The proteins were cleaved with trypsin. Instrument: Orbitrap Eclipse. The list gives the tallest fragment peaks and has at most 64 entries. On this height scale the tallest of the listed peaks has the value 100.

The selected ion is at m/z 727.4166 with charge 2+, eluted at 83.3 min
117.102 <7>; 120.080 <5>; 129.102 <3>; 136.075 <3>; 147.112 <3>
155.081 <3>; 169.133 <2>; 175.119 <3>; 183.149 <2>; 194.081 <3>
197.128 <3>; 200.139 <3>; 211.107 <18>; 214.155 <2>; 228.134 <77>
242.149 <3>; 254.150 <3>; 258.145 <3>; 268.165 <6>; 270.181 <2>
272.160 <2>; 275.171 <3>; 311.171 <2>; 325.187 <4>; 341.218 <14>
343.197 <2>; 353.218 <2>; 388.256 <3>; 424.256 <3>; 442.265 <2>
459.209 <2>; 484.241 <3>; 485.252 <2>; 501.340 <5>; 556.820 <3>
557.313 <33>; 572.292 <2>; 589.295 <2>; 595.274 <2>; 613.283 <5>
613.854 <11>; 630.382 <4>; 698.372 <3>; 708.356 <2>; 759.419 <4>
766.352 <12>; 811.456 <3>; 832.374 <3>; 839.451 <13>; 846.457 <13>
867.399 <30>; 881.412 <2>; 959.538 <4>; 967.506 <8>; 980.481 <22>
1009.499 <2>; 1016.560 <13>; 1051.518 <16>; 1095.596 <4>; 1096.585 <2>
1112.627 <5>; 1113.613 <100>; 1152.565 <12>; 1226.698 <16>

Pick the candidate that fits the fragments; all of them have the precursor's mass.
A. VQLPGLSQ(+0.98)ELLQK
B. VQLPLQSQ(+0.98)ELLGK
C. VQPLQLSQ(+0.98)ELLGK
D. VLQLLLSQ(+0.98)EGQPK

VQLPGLSQ(+0.98)ELLQK, option A. The b and y ions that match come to 15 for A, 8 for B, 6 for C and 4 for D.

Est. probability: 0.99
Marked peaks: {"147.112": "y1", "275.171": "y2", "388.256": "y3", "501.340": "y4", "630.382": "y5", "759.419": "y6", "846.457": "y7", "959.538": "y8", "1016.560": "y9", "1113.613": "y10", "557.313": "y10++", "1226.698": "y11", "613.854": "y11++", "228.134": "b2", "341.218": "b3", "129.102": "y1-H2O", "258.145": "y2-NH3", "1095.596": "y10-H2O", "1096.585": "y10-NH3", "211.107": "b2-NH3", "200.139": "a2", "155.081": "internal PG", "214.155": "internal QL-CO", "242.149": "internal QL", "268.165": "internal LPG", "459.209": "internal LSQ(+0.98)E", "484.241": "internal PGLSQ(+0.98)", "613.283": "internal PGLSQ(+0.98)E"}